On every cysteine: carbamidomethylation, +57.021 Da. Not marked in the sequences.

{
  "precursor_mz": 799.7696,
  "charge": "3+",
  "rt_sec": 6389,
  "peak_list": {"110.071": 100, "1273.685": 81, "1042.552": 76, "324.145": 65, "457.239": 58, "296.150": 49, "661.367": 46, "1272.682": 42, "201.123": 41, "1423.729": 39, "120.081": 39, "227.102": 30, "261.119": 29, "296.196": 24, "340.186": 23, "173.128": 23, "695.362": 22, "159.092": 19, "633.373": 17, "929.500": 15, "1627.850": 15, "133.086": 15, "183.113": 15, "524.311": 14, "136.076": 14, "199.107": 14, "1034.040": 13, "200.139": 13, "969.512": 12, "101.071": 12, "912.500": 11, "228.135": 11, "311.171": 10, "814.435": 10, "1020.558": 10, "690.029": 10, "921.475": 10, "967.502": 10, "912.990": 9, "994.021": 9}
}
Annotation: {"101.07": "imm. Q", "110.07": "imm. H", "136.08": "imm. Y", "173.13": "a2", "183.11": "b2-H2O", "199.11": "int. PE-CO", "200.14": "int. VQ-CO", "201.12": "b2", "227.10": "int. PE", "228.14": "int. VQ", "261.12": "y2", "296.20": "b3-H2O", "311.17": "int. PVN", "340.19": "int. IPE", "457.24": "y4", "524.31": "int. PELLA", "661.37": "int. PELLAH", "695.36": "y18+++", "929.50": "y16++", "994.02": "y17++", "1034.04": "y18-NH3++", "1042.55": "y18++", "1423.73": "y12"}
Suggested sequence: ISIPELLAHPYVQIQTHPVNQ
Certainty: probable
PTMs: none
Bonds covered: 7 of 20
Source protein: Dual specificity protein kinase TTK (TTK, P33981)
Taxon: Homo sapiens
Measured neutral mass: 2396.287 Da
Order not fixed by the main ion series: I1-S2, L6-H9, P10-H17, P18-V19, N20-Q21

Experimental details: The sample was sourced from Homo sapiens. Conditions of this sample: material: cultured cells; method: SILAC triplex (light, medium, heavy), Q Exactive HCD DDA; mixed cell types: embryonic stem cells, embryonic stem cell-derived MSC, bone marrow-derived MSC; extract: nuclear protein fraction; fraction: 7. Precursors were fragmented using HCD.